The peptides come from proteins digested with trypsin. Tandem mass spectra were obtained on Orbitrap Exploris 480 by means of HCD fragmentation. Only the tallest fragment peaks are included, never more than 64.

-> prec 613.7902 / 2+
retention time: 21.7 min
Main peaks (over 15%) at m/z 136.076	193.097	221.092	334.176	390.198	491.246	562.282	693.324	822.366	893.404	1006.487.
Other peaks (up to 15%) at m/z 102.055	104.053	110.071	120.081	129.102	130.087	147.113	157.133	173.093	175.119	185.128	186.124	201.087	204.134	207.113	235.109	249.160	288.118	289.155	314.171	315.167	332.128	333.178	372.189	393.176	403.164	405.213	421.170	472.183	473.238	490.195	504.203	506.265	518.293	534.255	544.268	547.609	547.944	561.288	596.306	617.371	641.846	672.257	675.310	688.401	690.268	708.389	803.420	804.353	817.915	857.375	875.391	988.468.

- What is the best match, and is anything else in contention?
  GYIAEMATGEGK (almost certain, 99%)

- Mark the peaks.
  102.055 = imm. E | 104.053 = imm. M | 129.102 = y1-18 | 130.087 = y1-17 | 136.076 = imm. Y | 147.113 = y1 | 157.133 = int(IA-28) | 173.093 = int(AT) | 185.128 = int(IA) | 186.124 = y2-18 | 193.097 = a2 | 201.087 = int(AE) | 204.134 = y2 | 221.092 = b2 | 288.118 = int(TGE) | 314.171 = int(IAE) | 315.167 = y3-18 | 332.128 = int(AEM) | 333.178 = y3 | 334.176 = b3 | 372.189 = y4-18 | 390.198 = y4 | 403.164 = int(AEMA) | 405.213 = b4 | 473.238 = y5-18 | 491.246 = y5 | 534.255 = b5 | 544.268 = y6-18 | 562.282 = y6 | 675.310 = y7-18 | 693.324 = y7 | 804.353 = y8-18 | 822.366 = y8 | 875.391 = y9-18 | 893.404 = y9 | 988.468 = y10-18 | 1006.487 = y10

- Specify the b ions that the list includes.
  b2, b3, b4 and b5.

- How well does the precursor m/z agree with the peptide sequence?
  Against the calculated m/z of 613.7897, the error is +0.8 ppm.

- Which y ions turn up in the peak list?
  y1, y2, y3, y4, y5, y6, y7, y8, y9 and y10.

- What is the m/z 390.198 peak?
  The peak at m/z 390.198 belongs to y4, i.e. the last 4 residues (GEGK), charge 1+.